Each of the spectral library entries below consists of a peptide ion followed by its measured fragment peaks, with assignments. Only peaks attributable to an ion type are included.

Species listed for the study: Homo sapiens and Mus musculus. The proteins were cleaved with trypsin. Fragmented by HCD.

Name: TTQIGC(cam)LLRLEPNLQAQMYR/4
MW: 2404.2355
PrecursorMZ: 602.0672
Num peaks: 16
136.075 262 imm(Y)
175.107 190 a2
175.122 127 y1
185.092 142 b2-H2O
203.102 169 b2
212.103 400 internal PN
313.151 228 b3-H2O
331.158 188 b3
338.184 194 y2
469.221 323 y3
597.278 453 y4
668.318 999 y5
779.358 235 y6-NH3
796.377 547 y6
981.500 163 y16^2
1285.697 320 b11
Est. probability: 99%

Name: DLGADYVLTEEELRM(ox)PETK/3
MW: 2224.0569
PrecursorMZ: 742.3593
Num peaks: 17
129.102 162 y1-H2O
130.086 88 y1-NH3
136.075 409 imm(Y)
147.113 203 y1
201.123 999 a2
229.119 228 b2
248.161 79 y2
286.139 153 b3
357.179 59 b4
714.373 90 y12-CH4SO^2
746.374 179 y12^2
795.908 133 y13^2
902.957 81 y15-CH4SO^2
934.946 198 y15^2
966.980 271 y17-CH4SO^2
998.983 448 y17^2
1378.660 70 y11
Est. probability: 99%

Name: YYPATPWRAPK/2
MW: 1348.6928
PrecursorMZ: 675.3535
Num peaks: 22
112.087 73 imm(R-NH3)
129.102 601 y1-H2O
130.086 123 y1-NH3
136.075 575 imm(Y)
141.102 120 internal PA-CO
147.113 234 y1
169.097 291 internal PA
244.167 87 y2
270.145 216 internal PAT
299.138 458 a2
327.131 114 b2
377.723 71 y6^2
419.242 91 y7-H2O^2
428.246 147 y7^2
503.284 183 y9-H2O^2
512.290 999 y9^2
593.827 92 y10^2
666.348 101 precursor-H2O^2
754.437 639 y6
855.487 244 y7
926.523 169 y8
1023.572 825 y9
Est. probability: 99%